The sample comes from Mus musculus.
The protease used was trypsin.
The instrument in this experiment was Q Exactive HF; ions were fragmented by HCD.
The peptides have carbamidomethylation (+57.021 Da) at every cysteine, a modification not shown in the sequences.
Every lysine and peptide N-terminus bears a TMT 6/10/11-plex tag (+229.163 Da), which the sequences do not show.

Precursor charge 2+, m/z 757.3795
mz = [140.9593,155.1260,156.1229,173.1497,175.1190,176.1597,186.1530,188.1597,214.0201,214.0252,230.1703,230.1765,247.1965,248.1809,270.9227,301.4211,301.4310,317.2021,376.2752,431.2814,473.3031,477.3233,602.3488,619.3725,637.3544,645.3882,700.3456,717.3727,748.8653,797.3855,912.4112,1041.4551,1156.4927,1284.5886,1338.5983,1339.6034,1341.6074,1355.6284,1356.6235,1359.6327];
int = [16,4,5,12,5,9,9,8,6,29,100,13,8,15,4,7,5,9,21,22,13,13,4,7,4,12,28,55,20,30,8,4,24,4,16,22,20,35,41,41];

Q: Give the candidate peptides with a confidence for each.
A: SREDCCTK
Reliability: 99%
Next best: none close

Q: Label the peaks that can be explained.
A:
whole tag: 230.1703
b1: 317.2021
y1: 376.2752
b2: 473.3031
y2: 477.3233
b3: 602.3488
y3: 637.3544
b4-NH3: 700.3456
b4: 717.3727
prec-NH3++: 748.8653
y4: 797.3855
y5: 912.4112
y6: 1041.4551

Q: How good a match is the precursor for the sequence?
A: The m/z should be 757.3788 in theory, so the error is +0.9 ppm.

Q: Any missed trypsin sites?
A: 1 missed: after R2.

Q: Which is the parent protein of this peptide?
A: Isoform 2 of Neuronal membrane glycoprotein M6-b (Gpm6b, P35803-2), residues 297 to 304.

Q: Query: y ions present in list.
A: y1, y2, y3, y4, y5 and y6.